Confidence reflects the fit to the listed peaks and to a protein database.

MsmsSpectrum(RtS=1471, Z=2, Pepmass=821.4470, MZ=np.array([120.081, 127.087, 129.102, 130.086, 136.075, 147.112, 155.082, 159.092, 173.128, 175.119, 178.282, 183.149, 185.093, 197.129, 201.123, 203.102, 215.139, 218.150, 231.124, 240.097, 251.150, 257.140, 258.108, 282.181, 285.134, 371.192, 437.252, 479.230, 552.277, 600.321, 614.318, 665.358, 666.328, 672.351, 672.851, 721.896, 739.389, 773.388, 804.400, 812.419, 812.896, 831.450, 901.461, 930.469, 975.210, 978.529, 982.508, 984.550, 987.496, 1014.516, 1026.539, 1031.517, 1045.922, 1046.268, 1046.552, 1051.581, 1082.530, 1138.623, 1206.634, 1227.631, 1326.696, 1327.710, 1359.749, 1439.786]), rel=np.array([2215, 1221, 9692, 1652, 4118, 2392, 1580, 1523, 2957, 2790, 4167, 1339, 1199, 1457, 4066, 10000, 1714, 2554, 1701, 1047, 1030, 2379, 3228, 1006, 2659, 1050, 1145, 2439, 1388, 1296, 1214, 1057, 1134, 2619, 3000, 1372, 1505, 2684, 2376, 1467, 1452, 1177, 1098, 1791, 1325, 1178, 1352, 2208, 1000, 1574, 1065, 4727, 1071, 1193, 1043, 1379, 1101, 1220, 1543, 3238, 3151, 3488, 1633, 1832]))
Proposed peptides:
1. STSLYQLHTPVVLSP [90%]
PTMs: none
Elemental formula: C75H120N18O23
Calculated mass: 1640.8774 Da
Matched intensity: 28%
Protein match: ATP-dependent RNA helicase TDRD9 (Tdrd9, Q14BI7)
Location: 1369-1383
Observed mass: 1640.879 Da
Peaks accounted for: 136.075 Imm-Y, 185.093 y2-H2O, 203.102 y2, 258.108 b3-H2O, 371.192 b4-H2O, 614.318 b11^2, 930.469 b8, 1031.517 b9, 1227.631 b11, 1326.696 b12, 1327.710 b12 isotope, 1439.786 b13

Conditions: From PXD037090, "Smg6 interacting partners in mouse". This one is from Mus musculus. The study asks how the NMD endonuclease SMG6 acts in male germ cells and whether it links to the chromatoid body and the piRNA pathway. Testis lysates from adult mice were immunoprecipitated with anti-SMG6, anti-SMG7 or rabbit IgG control, and the bound proteins were identified by mass spectrometry. Adult mouse testis lysate in nondenaturing buffer; IP with anti-SMG6, anti-SMG7 or rabbit IgG on Dynabeads Protein G; washed; nanoLC (C18, 30 min gradient) Orbitrap MS with HCD data-dependent acquisition. Sample conditions: material: chromatoid body from testis; genotype: control (Smg6 floxed, Ngn3-Cre negative); extract: DDX4 immunoprecipitation (chromatoid body isolation). Cleaved with trypsin. The mass spectrometer used was LTQ Orbitrap Elite, with HCD as the fragmentation method.